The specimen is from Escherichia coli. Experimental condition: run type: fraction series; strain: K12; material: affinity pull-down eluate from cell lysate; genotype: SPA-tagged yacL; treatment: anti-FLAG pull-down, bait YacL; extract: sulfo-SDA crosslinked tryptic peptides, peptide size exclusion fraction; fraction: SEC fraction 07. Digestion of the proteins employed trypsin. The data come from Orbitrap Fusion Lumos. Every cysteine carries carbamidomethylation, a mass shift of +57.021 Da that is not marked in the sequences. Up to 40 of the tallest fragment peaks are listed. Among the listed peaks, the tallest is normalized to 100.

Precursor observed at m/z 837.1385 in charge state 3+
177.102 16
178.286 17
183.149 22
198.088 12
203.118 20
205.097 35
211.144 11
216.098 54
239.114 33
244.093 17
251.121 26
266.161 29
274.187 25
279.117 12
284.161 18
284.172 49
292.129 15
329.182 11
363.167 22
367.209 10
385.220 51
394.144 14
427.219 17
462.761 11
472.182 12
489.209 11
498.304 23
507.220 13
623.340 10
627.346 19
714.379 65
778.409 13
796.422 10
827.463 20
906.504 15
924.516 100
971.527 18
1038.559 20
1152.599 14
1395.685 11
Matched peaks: y_2 (274.19); y_8 (971.53); b_3-H2O (284.16)
Proposed sequence: TTVIALREIEEGLINNQILDVR, 0.60
Observed mass: 2508.394 Da